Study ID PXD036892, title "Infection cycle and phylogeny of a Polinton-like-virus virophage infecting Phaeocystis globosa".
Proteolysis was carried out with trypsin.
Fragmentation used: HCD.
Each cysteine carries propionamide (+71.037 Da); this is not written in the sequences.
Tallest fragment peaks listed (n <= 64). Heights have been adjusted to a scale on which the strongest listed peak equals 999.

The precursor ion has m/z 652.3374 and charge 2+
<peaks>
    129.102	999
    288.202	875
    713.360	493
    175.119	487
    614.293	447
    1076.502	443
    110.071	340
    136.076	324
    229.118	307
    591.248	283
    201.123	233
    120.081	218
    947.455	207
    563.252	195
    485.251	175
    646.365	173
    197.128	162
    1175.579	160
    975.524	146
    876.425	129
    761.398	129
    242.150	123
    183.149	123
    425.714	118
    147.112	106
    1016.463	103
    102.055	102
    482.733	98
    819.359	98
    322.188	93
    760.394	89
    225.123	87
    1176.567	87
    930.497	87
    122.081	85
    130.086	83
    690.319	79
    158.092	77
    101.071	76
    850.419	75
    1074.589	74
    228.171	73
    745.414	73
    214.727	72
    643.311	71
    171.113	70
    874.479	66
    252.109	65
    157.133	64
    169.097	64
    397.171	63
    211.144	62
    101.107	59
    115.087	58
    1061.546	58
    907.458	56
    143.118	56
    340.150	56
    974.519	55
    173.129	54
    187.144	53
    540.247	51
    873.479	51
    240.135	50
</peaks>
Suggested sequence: KVEAYYFDIR - 99%
Monoisotopic mass: 1302.6608 Da | Precursor error: -0.5 ppm | Share of listed intensity explained: 37% | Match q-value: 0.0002 | Observed mass: 1302.660 Da | Stretches of unproven order: Y6-D8
Fragment assignments:
- a1, 101.107
- imm. E, 102.055
- imm. F, 120.081
- imm. Y, 136.076
- y1-NH3, 158.092
- y1, 175.119
- b2-NH3, 211.144
- b2, 228.171
- y2, 288.202
- y5, 713.360
- y6, 876.425
- y7, 947.455
- b8, 1016.463
- y8, 1076.502
- y9, 1175.579